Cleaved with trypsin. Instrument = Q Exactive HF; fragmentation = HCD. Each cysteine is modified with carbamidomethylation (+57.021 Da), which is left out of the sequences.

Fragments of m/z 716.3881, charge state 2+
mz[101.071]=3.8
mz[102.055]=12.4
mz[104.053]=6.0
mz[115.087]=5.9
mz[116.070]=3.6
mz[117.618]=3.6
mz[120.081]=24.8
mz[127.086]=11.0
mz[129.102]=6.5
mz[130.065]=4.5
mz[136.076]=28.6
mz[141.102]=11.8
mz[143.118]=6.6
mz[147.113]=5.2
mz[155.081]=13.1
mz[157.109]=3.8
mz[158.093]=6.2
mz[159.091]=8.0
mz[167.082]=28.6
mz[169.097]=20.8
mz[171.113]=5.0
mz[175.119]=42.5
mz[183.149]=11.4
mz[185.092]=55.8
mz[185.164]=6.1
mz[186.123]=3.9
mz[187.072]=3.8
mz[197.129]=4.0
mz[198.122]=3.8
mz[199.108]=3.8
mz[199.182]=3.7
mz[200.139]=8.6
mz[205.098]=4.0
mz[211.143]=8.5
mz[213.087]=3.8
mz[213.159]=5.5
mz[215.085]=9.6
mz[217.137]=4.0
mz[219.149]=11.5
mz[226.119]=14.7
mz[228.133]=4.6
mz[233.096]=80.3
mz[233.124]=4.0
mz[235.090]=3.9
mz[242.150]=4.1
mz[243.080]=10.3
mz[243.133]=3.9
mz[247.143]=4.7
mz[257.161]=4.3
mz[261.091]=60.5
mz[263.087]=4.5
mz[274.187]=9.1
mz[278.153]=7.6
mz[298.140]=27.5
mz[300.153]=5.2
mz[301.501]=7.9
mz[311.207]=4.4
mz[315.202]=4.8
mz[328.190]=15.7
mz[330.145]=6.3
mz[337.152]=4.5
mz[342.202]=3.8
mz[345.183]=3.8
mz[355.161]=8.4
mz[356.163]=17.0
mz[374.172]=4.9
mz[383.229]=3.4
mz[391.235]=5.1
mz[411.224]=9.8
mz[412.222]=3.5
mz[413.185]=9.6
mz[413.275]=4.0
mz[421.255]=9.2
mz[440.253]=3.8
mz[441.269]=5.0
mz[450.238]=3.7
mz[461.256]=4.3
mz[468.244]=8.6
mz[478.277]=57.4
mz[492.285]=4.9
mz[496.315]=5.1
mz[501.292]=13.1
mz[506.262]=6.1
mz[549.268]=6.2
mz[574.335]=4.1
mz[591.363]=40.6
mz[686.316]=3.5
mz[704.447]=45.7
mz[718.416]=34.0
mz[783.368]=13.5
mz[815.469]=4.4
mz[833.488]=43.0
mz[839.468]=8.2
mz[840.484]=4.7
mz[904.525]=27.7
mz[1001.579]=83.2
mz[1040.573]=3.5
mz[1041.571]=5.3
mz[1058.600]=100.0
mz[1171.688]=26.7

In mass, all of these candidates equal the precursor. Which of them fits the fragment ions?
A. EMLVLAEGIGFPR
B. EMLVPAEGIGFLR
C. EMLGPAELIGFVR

Chosen: C (EMLGPAELIGFVR). Ion types: b and y; matched: 5 for A, 6 for B and 14 for C.

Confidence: 0.99
Fragment ions: 175.119 (y1), 274.187 (y2), 421.255 (y3), 478.277 (y4), 591.363 (y5), 704.447 (y6), 833.488 (y7), 904.525 (y8), 1001.579 (y9), 501.292 (y9++), 1058.600 (y10), 1171.688 (y11), 261.091 (b2), 374.172 (b3), 157.109 (y1-H2O), 158.093 (y1-NH3), 257.161 (y2-NH3), 461.256 (y4-NH3), 574.335 (y5-NH3), 815.469 (y7-H2O), 492.285 (y9-H2O++), 1041.571 (y10-NH3), 243.080 (b2-H2O), 356.163 (b3-H2O), 413.185 (b4-H2O), 102.055 (a1), 233.096 (a2), 127.086 (GP-CO internal), 141.102 (PA-CO internal), 143.118 (LG-CO internal), 155.081 (GP internal), 169.097 (PA internal), 171.113 (LG internal), 205.098 (GF internal), 219.149 (FV-CO internal), 226.119 (GPA internal), 243.133 (EL internal), 247.143 (FV internal), 298.140 (PAE internal), 355.161 (GPAE internal), 411.224 (PAEL internal), 104.053 (imm(M)), 120.081 (imm(F))